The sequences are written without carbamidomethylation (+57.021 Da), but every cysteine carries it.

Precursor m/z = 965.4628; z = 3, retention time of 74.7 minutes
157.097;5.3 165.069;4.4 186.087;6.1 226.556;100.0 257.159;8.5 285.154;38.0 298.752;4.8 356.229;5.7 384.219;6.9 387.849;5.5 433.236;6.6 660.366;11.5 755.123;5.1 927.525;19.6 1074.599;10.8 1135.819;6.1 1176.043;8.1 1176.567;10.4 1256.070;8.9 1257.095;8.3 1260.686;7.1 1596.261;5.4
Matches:
#1 VGQVCGGPNGAWNAHEWFPAVVQSAQK	90%
Modifications: only the fixed ones | Formula: C129H188N38O37S | Theoretical neutral mass: 2893.3718 Da | Precursor mass error: -1.8 ppm | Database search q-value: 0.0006 | Residues whose order the peaks leave open: V1-G2, C5-E16, P19-V21, V22-Q23, S24-K27
Ions assigned: 433.24 (y(4)), 660.37 (y(6)), 927.53 (y(9)), 1074.60 (y(10)), 1260.69 (y(11)), 1256.07 (y(23) 2+), 157.10 (b(2)), 285.15 (b(3)), 384.22 (b(4)), 257.16 (a(3)), 356.23 (a(4)), 186.09 (int(GQ))

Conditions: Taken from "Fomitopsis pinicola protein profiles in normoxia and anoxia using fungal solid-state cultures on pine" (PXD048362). The sample comes from Fomitopsis pinicola. The digest was prepared with trypsin. MS/MS acquired on Orbitrap Exploris 480.